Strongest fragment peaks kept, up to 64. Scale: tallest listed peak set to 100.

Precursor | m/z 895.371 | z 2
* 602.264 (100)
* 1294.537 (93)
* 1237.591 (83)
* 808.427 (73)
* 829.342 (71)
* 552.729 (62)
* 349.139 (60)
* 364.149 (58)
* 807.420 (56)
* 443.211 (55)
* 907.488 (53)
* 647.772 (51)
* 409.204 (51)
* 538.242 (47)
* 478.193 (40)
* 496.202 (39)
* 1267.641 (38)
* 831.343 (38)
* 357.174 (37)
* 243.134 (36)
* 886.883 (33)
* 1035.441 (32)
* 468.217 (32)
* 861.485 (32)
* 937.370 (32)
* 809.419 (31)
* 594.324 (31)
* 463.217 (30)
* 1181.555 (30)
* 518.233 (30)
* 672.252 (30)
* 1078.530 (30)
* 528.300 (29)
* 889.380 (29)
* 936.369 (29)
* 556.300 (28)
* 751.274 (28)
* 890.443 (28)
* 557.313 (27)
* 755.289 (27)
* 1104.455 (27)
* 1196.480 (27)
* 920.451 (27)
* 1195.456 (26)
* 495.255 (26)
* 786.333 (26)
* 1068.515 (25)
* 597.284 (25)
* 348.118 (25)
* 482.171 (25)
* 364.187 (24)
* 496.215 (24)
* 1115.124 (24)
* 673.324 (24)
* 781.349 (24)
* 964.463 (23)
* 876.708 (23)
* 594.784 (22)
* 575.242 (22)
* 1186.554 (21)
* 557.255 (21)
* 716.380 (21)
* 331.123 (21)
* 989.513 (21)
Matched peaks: y3-H2O (331.12), y3 (349.14), y4-H2O (478.19), y4 (496.20), y6 (755.29), b8 (831.34), b10 (1035.44), b11 (1195.46), b12 (1294.54)
Plausible peptides:
1. VPAFEGDDGFC[+57.0215]VFESN 0.85
2. none of these 0.15
Calculated monoisotopic mass: 1788.7301 Da
Share of listed intensity explained: 16%
Bonds covered: 5 of 15
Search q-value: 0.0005
Protein: Elongation factor 1-gamma (EEF1G, P26641)
Residues: 58-73
Species: Homo sapiens
Neutral mass: 1788.727 Da
Order taken from the database: V1-D8, G9-F10, E14-N16

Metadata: Material from Homo sapiens was analysed. Experimental condition: material: esophagogastric junction tissue. The digestion used trypsin. The experiment used autoflex as its mass spectrometer.